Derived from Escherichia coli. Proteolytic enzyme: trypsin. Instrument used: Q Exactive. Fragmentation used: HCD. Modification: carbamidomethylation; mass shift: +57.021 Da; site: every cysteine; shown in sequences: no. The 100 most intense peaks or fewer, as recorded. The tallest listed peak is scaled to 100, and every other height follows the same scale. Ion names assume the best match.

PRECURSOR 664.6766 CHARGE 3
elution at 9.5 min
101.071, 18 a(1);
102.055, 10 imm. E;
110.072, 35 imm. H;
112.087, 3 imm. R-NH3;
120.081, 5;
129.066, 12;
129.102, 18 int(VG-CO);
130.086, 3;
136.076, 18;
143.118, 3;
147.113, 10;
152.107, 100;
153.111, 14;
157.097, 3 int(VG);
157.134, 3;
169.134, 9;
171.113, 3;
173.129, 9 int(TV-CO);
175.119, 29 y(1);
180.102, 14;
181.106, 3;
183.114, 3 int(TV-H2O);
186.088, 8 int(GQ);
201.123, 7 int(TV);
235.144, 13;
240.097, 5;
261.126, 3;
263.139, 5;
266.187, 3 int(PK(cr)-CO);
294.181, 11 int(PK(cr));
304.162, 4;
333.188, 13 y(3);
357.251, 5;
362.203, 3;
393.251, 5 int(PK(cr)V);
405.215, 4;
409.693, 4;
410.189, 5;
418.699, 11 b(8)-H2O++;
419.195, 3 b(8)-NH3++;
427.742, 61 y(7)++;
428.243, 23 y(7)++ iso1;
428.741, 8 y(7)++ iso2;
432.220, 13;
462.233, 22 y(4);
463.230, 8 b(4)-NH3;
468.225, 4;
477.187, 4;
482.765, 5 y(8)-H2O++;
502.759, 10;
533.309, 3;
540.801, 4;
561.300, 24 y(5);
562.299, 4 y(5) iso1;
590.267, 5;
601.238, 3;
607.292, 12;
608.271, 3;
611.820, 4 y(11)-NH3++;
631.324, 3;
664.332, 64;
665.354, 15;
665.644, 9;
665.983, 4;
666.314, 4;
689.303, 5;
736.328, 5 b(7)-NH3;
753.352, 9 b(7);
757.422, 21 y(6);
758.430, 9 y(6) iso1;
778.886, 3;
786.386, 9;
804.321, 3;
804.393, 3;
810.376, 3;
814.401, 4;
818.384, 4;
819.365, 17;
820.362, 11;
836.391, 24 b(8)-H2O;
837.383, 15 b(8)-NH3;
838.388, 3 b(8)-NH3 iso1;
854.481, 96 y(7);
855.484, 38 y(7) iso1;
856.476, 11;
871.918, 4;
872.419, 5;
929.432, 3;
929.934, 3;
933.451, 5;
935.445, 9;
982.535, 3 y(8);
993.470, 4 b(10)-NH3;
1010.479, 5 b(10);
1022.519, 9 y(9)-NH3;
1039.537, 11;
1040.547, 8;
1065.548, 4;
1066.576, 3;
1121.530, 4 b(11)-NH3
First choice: QTLHSDATVGQPK(cr)VESAR (99%)
Molecular formula: C84H138N26O30
Precursor mass error: +0.4 ppm
Intensity explained: 53%
Bond coverage: 8 of 17
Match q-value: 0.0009
Protein match: Molybdopterin-synthase adenylyltransferase (moeB, P12282)
Observed mass: 1991.008 Da
Residues the ladder does not order: Q1-A7, T8-G10, S16-A17